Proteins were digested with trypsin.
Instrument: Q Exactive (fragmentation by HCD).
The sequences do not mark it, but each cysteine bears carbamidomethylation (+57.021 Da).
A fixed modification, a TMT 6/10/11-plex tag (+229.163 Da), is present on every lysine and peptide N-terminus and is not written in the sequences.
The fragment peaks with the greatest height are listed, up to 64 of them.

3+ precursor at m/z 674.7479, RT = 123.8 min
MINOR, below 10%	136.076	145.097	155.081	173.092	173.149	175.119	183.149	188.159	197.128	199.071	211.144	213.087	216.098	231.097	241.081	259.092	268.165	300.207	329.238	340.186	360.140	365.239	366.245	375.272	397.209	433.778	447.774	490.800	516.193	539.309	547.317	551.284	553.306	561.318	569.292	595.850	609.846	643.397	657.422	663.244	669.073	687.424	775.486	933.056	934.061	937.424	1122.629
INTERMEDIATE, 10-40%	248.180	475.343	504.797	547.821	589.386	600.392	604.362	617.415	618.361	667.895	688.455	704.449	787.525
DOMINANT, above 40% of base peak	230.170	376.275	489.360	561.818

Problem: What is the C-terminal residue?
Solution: K, that is, lysine.

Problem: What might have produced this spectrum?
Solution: {"KGSYNNIVVNVK": "99%"}

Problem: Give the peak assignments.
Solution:
136.076 immonium Y
230.170 whole tag
366.245 b3++
376.275 y1
447.774 b4++
475.343 y2
504.797 b5++
553.306 b6-NH3++
561.818 b6++
589.386 y3
609.846 b7-NH3++
618.361 b7++
667.895 b8++
669.073 precursor-NH3+++
688.455 y4
787.525 y5
1122.629 b6